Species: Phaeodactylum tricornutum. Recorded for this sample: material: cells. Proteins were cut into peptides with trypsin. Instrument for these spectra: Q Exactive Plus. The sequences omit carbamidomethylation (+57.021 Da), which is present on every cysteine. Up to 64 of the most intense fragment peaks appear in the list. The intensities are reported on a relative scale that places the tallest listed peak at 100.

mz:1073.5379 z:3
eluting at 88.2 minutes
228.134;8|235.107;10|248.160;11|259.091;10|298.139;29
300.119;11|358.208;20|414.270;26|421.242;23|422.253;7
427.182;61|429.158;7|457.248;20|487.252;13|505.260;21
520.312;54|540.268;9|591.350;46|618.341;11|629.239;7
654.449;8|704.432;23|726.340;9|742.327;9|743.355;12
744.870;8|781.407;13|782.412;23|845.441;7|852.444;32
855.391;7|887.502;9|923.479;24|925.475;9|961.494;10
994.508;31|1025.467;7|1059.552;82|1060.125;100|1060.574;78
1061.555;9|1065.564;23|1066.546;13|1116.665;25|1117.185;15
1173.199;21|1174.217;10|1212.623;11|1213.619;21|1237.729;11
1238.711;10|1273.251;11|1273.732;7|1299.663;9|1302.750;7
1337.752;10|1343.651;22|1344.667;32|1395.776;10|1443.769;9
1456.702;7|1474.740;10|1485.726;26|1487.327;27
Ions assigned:
b10: 1059.552
int(PAEE): 427.182
y7: 852.444
y9: 994.508
int(PAE): 298.139
b14: 1485.726
y8: 923.479
y10: 1065.564
y4: 505.260
y3-H2O: 358.208
y6: 781.407
y4-H2O: 487.252
b14++: 743.355
y11: 1212.623
y2: 248.160
y5: 618.341
y12: 1299.663
int(PAEEI): 540.268
int(GLG): 228.134
b8: 845.441
y14-NH3: 1456.702
Leading candidate: KFDGLGLNDVPAEEIFSSSFAAAAYLEQTK 0.90
Mods: none
Formula: C146H220N34O48
Monoisotopic mass: 3217.5819 Da
Precursor error: +3.1 ppm
Share of listed intensity explained: 36%
Cleavages seen: 13 of 29
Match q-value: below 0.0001
Order taken from the database: K1-N8, D9-V10, P11-E14, I15-S18, E27-Q28, T29-K30